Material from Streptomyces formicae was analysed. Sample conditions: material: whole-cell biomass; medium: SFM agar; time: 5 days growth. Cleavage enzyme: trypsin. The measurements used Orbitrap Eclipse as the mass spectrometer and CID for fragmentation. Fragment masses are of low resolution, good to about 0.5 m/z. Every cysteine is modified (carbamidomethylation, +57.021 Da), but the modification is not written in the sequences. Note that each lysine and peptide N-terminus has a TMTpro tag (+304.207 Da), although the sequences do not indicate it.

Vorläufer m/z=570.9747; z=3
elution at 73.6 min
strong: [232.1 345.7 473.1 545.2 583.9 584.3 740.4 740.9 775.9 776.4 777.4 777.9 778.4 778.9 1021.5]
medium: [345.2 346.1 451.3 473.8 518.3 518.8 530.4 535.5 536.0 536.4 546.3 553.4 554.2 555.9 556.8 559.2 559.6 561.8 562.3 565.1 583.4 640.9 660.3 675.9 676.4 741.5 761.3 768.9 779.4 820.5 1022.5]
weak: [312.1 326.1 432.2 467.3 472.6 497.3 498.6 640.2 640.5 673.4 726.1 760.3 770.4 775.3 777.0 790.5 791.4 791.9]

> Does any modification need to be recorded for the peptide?
Negative.

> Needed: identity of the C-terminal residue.
The residue is arginine (R).

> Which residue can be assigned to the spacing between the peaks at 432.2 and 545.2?
gap=113.0; residue=leucine or isoleucine (L/I); residue mass=113.1

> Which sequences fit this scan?
GRGDFLTDLAEGR (0.99)

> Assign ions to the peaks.
y_2 at 232.1; y_4 at 432.2; y_5 at 545.2; y_6 at 660.3; y_7 at 761.3; y_9 at 1021.5; b_2 at 518.3; b_4++ at 345.7; b_8++ at 583.9; b_9++ at 640.5; b_10++ at 676.4; b_11++ at 740.4; b_12++ at 768.9; b_4-NH3 at 673.4; b_5-NH3 at 820.5; p-H2O+++ at 565.1; y_5 isotope at 546.3; y_9 isotope at 1022.5

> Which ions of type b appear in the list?
b2, b4, b8, b9, b10, b11 and b12.